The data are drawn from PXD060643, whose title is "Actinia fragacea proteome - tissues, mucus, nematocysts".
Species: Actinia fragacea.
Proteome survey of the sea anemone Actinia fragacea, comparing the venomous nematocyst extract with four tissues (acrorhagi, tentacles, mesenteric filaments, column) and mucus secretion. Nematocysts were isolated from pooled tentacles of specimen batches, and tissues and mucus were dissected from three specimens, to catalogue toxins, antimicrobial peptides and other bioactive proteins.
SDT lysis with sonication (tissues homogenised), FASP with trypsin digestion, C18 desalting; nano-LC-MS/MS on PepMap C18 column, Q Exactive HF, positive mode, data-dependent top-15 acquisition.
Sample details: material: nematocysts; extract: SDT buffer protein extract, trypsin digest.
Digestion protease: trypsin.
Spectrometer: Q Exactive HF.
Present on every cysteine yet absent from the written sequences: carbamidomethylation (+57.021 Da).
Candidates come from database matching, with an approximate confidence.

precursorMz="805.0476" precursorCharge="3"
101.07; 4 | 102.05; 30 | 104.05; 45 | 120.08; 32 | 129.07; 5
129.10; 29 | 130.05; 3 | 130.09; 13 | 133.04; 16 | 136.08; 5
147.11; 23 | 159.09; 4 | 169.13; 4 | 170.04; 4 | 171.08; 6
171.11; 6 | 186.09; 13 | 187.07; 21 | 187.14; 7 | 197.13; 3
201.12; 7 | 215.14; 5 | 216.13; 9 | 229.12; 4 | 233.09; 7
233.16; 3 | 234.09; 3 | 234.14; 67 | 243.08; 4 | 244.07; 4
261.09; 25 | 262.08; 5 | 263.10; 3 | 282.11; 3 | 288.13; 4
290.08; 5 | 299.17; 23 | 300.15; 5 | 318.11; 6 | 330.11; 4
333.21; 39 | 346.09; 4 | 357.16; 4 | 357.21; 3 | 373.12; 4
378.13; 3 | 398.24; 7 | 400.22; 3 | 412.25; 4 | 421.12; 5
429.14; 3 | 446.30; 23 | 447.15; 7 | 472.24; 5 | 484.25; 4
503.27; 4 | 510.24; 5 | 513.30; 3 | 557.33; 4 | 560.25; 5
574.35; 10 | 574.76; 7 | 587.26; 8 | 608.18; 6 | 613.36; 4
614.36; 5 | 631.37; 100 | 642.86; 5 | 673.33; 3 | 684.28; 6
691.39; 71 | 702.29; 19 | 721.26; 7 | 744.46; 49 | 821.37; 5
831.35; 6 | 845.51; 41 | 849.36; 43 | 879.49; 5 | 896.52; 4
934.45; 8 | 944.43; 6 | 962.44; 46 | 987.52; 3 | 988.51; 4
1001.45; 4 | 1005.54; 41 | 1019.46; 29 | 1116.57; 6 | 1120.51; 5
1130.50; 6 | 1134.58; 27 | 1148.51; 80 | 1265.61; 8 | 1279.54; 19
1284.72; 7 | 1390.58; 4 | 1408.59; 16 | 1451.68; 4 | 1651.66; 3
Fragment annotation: 147.11 -> y1 +K; 234.14 -> y2 +S; 333.21 -> y3 +V; 446.30 -> y4 +I; 574.35 -> y5 +Q; 631.37 -> y6 +G; 744.46 -> y7 +L; 845.51 -> y8 +T; 1005.54 -> y9 +C; 503.27 -> y9++; 1134.58 -> y10 +E; 1265.61 -> y11 +M; 1451.68 -> y13 +GE; 357.21 -> b3 +KLD; 472.24 -> b4 +D; 587.26 -> b5 +D; 702.29 -> b6 +D; 849.36 -> b7 +F; 962.44 -> b8 +L; 1019.46 -> b9 +G; 510.24 -> b9++; 1148.51 -> b10 +E; 574.76 -> b10++; 1279.54 -> b11 +M; 1408.59 -> b12 +E; 129.10 -> y1-H2O; 130.09 -> y1-NH3; 216.13 -> y2-H2O; 215.14 -> y4-NH3++; 557.33 -> y5-NH3; 613.36 -> y6-H2O; 987.52 -> y9-H2O; 988.51 -> y9-NH3; 1116.57 -> y10-H2O; 684.28 -> b6-H2O; 831.35 -> b7-H2O; 944.43 -> b8-H2O; 1001.45 -> b9-H2O; 1130.50 -> b10-H2O; 1390.58 -> b12-H2O; 1651.66 -> b14-H2O; 821.37 -> a7; 934.45 -> a8; 1120.51 -> a10; 171.11 -> int(LG); 186.09 -> int(GQ); 187.07 -> int(GE); 201.12 -> int(LD-CO); 229.12 -> int(LD); 233.09 -> int(EM-CO); 234.09 -> int(CT-CO); 243.08 -> int(EM-H2O); 244.07 -> int(CT-H2O); 261.09 -> int(EM); 262.08 -> int(CT); 263.10 -> int(DF); 290.08 -> int(EC); 299.17 -> int(LGQ); 300.15 -> int(LGE); 318.11 -> int(GEM); 346.09 -> int(DDD); 378.13 -> int(DDF); 398.24 -> int(GQIV); 400.22 -> int(TLGQ); 412.25 -> int(LGQI); 421.12 -> int(MEC); 447.15 -> int(GEME); 101.07 -> imm Q; 102.05 -> imm E; 104.05 -> imm M; 120.08 -> imm F; 133.04 -> imm C(cam)
Proposed peptide: KLDDDDFLGEMECTLGQIVSK, probability 99%
PTMs: only the fixed ones
Calculated monoisotopic mass: 2412.1189 Da
Mass error: +0.9 ppm
Measured neutral mass: 2412.121 Da
Order not fixed by the main ion series: K1-D3